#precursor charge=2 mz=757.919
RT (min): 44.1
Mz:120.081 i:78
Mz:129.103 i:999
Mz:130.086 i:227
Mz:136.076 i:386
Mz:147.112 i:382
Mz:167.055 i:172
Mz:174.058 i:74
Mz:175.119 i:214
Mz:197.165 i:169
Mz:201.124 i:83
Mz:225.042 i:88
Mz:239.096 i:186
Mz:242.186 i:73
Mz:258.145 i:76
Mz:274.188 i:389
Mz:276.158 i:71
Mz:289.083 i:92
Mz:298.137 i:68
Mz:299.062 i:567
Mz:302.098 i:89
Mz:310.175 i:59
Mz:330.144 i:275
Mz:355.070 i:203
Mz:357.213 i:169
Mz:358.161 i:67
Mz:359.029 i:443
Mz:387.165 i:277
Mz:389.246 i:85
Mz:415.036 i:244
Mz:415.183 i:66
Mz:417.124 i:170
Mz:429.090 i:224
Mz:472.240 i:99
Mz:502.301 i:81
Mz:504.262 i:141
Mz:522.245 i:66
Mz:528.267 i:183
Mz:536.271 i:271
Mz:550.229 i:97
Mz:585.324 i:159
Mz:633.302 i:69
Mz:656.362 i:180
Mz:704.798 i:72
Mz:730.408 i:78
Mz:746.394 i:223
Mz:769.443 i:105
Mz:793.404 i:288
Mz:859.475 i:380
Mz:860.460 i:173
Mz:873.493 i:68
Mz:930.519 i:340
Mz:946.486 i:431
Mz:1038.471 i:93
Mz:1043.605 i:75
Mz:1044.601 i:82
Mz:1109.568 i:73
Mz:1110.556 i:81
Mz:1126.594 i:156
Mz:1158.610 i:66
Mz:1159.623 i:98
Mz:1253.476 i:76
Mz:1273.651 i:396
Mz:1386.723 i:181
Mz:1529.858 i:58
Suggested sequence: KLDDLALLEDLEK (prob. 99%)
Calculated mass: 1513.8239 Da
Protein match: Serine/threonine-protein kinase PRP4 homolog (PRP4K, Q13523)
Observed mass: 1513.823 Da
Fragment matches:
  129.103 y1-H2O
  130.086 y1-NH3
  147.112 y1
  242.186 b2
  258.145 y2-H2O
  276.158 y2
  357.213 b3
  358.161 int LED
  389.246 y3
  415.183 int DDLA
  472.240 b4
  504.262 y4
  585.324 b5
  633.302 y5
  656.362 b6
  746.394 y6
  769.443 b7
  859.475 y7
  930.519 y8
  1043.605 y9
  1044.601 y9 isotope
  1109.568 b10-NH3
  1126.594 b10
  1158.610 y10
  1273.651 y11
  1386.723 y12

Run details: This one is from Homo sapiens. Conditions of this sample: run type: fraction series; strain: Hep3B; material: cells; health: hepatocellular carcinoma; method: Q Exactive, data-dependent LC-MS/MS; fraction: fraction 1. These are HCD spectra.